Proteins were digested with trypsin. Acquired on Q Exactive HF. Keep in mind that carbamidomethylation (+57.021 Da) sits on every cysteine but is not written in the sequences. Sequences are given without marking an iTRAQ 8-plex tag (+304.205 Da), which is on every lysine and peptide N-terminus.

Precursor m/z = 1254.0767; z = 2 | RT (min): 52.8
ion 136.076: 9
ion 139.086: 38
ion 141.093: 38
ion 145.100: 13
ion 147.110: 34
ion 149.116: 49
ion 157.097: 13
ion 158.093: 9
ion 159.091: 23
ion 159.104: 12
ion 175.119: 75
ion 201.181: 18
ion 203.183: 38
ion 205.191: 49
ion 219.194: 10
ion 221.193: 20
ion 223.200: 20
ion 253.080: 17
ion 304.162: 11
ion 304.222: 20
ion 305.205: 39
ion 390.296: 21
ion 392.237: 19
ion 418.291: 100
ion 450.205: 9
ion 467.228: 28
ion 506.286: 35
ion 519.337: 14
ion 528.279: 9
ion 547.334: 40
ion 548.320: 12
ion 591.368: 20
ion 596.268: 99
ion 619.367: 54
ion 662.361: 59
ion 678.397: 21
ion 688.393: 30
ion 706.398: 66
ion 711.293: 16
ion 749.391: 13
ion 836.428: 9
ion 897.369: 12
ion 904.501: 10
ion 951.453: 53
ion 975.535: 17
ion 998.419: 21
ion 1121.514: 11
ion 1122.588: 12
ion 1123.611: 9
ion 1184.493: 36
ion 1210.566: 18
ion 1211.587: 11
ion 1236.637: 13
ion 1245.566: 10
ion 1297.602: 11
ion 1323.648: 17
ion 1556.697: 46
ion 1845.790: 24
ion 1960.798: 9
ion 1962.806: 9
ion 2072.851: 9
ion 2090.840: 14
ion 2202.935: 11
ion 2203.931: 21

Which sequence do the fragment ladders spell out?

The 2+ precursor at m/z 1254.0767 corresponds to a neutral mass of 2506.139 Da.

y series read C-terminus first; origin at water plus a proton (19.018):
y1 175.119: +156.101 = R
y2 304.162: +129.043 = E
y3 467.228: +163.066 = Y
y4 596.268: +129.040 = E
y5 711.293: +115.025 = D
y6 897.369: +186.076 = W
y7 998.419: +101.050 = T
y8 1184.493: +186.074 = W
y ion 1556.697: +372.204 = an unread stretch
y ion 1845.790: +289.093 = perhaps C(+57.02) + E (order unknown)
y ion 1960.798: +115.008 = D
End of the y ladder to MH+: 546.35 = perhaps E + L/I, after taking off the terminal +304.21 (order unknown)

b ions, from the N-terminus, starting at a proton (1.007):
b1 418.291: +417.284 = L/I with the terminal +304.21
b2 547.334: +129.043 = E
b3 662.361: +115.027 = D
b4 749.391: +87.030 = S
b5 836.428: +87.037 = S
b6 951.453: +115.025 = a mass that would fit D
b ion 1210.566: +259.113 = perhaps C(+57.02) + V, or M + Q (order unknown)
b ion 1323.648: +113.082 = L/I

These steps get as far as LEDSS<gap 115.025><gap 259.113>LWTWDEYER, leaving the gaps open. Mass does not tell L from I, so L stands for either.

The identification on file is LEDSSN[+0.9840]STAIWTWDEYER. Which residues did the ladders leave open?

115.025: N[+0.9840], 115.027 by calculation
259.113: STA, 259.117 by calculation
Total: 2506.144 Da calculated, 2506.139 Da from the precursor.

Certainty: near certain
Peak assignments: b1 418.291, y4 596.268, y1 175.119, b3 662.361, b6 951.453, y12 1556.697, b2 547.334, y8 1184.493, y3 467.228, y15 1845.790, imm(W) 159.091, y7 998.419, a1 390.296, b9 1210.566, b10 1323.648, y5 711.293, a2 519.337, b4 749.391, y6 897.369, y9 1297.602, b8-H2O 1121.514, y2 304.162, prec-NH3^2+ 1245.566, y1-NH3 158.093, b5 836.428, y17-NH3 2072.851, imm(Y) 136.076, y16 1960.798, y3-NH3 450.205